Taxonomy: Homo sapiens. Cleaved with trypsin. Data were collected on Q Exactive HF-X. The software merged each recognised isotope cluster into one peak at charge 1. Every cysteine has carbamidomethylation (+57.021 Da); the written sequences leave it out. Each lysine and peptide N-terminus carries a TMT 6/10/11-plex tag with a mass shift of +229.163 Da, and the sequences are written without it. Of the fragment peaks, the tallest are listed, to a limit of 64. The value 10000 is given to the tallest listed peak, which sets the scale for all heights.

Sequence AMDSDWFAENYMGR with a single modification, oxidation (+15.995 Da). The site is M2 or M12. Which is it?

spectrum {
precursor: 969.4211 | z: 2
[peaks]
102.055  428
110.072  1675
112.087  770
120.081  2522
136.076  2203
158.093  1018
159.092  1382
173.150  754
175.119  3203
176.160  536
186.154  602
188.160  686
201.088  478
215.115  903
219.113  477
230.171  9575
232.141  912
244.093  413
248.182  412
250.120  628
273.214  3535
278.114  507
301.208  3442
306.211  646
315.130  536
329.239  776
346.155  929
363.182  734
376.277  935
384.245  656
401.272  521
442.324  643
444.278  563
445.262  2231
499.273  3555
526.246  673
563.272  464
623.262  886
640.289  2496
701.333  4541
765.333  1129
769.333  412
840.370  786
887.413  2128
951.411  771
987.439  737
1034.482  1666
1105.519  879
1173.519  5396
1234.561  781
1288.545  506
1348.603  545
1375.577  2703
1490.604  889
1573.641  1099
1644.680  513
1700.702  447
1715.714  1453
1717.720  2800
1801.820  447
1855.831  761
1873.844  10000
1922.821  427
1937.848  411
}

It is M2, and not M12, that fits y5 at 640.289, y9 at 1173.519 and y11 at 1375.577. Result: site M2, AM[+15.9949]DSDWFAENYMGR.

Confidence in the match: near certain, 99%
Fragment ions: y1 (175.12), y2 (232.14), y3 (363.18), y4 (526.25), y5 (640.29), y6 (769.33), y7 (840.37), y8 (987.44), y9 (1173.52), y10 (1288.55), y11 (1375.58), y12 (1490.60), b1 (301.21), b3 (563.27), b5 (765.33), b6 (951.41), y1-NH3 (158.09), y2-NH3 (215.12), y3-NH3 (346.16), y5-NH3 (623.26), y13-CH4SO (1573.64), b2-CH4SO (384.25), b3-CH4SO (499.27), b5-CH4SO (701.33), b6-CH4SO (887.41), b7-CH4SO (1034.48), b8-CH4SO (1105.52), b9-CH4SO (1234.56), b10-CH4SO (1348.60), a1 (273.21), parent (1937.85), internal-AE (201.09), internal-FA (219.11), internal-EN (244.09), internal-NY-CO (250.12), internal-NY (278.11), internal-AEN (315.13), immonium E (102.06), immonium R-NH3 (112.09), immonium F (120.08), immonium Y (136.08), immonium W (159.09), tag ion (230.17)